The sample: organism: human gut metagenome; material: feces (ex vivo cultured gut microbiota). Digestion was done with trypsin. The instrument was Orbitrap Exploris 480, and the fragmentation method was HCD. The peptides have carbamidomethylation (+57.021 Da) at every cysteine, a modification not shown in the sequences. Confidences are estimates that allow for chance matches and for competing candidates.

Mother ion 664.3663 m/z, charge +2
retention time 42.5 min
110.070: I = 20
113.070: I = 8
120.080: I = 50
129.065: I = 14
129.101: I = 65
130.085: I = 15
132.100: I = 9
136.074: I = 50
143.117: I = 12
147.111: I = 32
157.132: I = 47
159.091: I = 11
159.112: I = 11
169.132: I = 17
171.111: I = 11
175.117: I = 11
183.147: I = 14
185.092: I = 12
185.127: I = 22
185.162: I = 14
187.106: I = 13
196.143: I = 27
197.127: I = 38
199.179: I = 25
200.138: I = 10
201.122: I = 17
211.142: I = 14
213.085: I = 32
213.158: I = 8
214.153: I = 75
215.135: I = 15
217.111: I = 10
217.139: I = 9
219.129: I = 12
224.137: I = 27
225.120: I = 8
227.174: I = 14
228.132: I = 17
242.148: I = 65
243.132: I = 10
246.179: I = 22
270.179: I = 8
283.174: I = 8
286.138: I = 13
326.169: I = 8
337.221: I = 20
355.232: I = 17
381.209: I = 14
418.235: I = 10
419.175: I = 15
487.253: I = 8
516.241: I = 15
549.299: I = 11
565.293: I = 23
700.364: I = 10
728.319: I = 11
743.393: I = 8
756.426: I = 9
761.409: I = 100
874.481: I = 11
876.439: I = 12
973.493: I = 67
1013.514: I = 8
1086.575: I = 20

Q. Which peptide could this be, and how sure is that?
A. QILPDPVFGDVK
Estimated confidence: near certain, 99%

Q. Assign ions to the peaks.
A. y7 at 761.41 | a2 at 214.15 | y9 at 973.49 | b2 at 242.15 | y1-H2O at 129.10 | immonium F at 120.08 | internal-PV at 197.13 | y1 at 147.11 | internal-PD at 213.09 | b2-H2O at 224.14 | internal-IL-CO at 199.18 | y5 at 565.29 | y2 at 246.18 | y10 at 1086.58 | b3-H2O at 337.22 | internal-PV-CO at 169.13 | b3 at 355.23 | internal-PVFGD at 516.24 | y1-NH3 at 130.09 | y7^2 at 381.21 | internal-LP at 211.14 | internal-LP-CO at 183.15 | internal-IL at 227.17 | y8 at 876.44 | internal-PD-CO at 185.09 | b5-H2O at 549.30 | b2-NH3 at 225.12 | y9^2 at 487.25 | internal-LPD at 326.17

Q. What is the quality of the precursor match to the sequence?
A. The m/z calculates to 664.3665, so the error is -0.2 ppm.

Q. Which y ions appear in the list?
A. y1, y2, y5, y7, y8, y9 and y10.